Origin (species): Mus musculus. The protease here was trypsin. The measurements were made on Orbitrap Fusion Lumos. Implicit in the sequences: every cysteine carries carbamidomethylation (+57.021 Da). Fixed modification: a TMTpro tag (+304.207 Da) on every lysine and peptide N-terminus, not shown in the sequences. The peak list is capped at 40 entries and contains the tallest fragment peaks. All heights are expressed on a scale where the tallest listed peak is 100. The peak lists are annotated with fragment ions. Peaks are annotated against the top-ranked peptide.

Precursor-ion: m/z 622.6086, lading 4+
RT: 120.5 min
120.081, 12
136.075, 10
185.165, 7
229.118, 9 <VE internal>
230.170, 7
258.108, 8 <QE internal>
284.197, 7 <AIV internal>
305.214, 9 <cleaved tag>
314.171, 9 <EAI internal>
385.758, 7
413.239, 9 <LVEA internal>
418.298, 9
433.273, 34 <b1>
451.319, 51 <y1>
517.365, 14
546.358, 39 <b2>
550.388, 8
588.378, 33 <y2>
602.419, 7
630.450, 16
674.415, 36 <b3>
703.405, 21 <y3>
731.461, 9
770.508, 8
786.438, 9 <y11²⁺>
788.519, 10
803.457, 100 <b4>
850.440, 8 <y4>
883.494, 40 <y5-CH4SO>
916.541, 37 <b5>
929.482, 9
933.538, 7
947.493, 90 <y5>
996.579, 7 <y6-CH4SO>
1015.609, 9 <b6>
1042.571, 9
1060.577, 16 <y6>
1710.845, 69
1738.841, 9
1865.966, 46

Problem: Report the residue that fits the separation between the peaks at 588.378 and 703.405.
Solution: The residue mass of asparagine (N) with deamidation is 115.027, which matches the gap of 115.027.

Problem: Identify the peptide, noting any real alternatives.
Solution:
1) QIQELVEAIVLPM[Oxidation]N[Deamidated]HK | 0.95

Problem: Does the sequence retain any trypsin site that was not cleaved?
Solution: There are none.

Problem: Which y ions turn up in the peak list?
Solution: y1, y2, y3, y4, y5, y6 and y11.

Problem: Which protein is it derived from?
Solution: 26S proteasome regulatory subunit 6A (Psmc3, O88685), residues 197 to 212.